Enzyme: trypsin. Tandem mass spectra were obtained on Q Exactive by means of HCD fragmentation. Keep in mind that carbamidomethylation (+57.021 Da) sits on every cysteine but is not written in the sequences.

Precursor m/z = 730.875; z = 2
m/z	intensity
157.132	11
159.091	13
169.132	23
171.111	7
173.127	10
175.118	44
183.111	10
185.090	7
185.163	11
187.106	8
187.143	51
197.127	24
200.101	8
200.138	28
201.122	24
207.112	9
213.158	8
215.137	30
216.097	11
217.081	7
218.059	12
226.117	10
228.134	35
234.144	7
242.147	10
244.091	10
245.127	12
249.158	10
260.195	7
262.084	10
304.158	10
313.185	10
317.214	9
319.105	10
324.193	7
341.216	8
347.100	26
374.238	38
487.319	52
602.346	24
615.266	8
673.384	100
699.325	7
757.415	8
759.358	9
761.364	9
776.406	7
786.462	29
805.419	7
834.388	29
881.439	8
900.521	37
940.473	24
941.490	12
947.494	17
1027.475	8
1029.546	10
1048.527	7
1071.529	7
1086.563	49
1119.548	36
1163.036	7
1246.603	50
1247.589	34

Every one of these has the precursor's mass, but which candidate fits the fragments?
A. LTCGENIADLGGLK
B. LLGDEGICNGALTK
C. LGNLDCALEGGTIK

LTCGENIADLGGLK (A).

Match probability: 0.99
What each peak is: 171.111 is int. LG; 187.143 is a(2); 197.127 is b(2)-H2O; 200.138 is int. NI-CO; 215.137 is b(2); 216.097 is int. EN-CO; 218.059 is int. CG; 228.134 is int. NI; 244.091 is int. EN; 260.195 is y(2); 262.084 is int. TC; 317.214 is y(3); 319.105 is int. TCG; 341.216 is int. LGGL; 347.100 is int. CGE; 374.238 is y(4); 487.319 is y(5); 602.346 is y(6); 673.384 is y(7); 786.462 is y(8); 900.521 is y(9); 1029.546 is y(10); 1086.563 is y(11); 1246.603 is y(12)